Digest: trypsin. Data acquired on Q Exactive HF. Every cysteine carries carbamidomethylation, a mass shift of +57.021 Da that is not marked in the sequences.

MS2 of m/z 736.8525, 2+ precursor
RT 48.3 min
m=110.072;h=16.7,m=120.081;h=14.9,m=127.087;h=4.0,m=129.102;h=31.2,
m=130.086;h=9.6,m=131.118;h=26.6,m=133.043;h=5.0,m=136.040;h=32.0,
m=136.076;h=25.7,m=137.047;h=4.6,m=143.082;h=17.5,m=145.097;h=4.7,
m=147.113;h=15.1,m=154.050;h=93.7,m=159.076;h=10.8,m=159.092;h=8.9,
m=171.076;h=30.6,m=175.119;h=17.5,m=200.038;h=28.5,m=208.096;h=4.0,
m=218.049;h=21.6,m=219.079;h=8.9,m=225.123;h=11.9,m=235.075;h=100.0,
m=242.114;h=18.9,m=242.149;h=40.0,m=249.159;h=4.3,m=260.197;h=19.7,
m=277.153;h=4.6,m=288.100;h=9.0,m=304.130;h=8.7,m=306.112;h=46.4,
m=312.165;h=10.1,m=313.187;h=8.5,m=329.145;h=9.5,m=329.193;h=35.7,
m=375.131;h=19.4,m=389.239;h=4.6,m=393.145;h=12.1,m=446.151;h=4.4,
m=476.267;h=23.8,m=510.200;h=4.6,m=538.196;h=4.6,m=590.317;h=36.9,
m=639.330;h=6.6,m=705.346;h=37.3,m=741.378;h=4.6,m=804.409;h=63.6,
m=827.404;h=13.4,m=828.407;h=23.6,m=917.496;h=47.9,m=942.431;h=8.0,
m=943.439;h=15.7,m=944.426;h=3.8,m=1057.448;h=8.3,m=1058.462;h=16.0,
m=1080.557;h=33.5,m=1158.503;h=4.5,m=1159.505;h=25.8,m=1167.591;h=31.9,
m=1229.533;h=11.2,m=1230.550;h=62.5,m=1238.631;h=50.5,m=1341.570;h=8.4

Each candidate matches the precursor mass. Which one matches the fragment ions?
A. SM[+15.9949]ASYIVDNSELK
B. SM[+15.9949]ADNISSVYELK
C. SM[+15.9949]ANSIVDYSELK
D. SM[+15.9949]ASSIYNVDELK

It is A, SM[+15.9949]ASYIVDNSELK.

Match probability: 99%
Fragment assignments:
235.075 b2
804.409 y7
1238.631 y11
917.496 y8
306.112 b3
705.346 y6
590.317 y5
1080.557 y9
1167.591 y10
129.102 y1-H2O
171.076 b2-CH4SO
136.076 immonium Y
476.267 y4
260.197 y2
375.131 b4-H2O
242.114 b3-CH4SO
147.113 y1
393.145 b4
159.076 internal AS
130.086 y1-NH3
329.145 b4-CH4SO
288.100 b3-H2O
219.079 internal M[+15.9949]A
277.153 internal YI
389.239 y3
538.196 b5-H2O
446.151 internal DNSE
249.159 internal YI-CO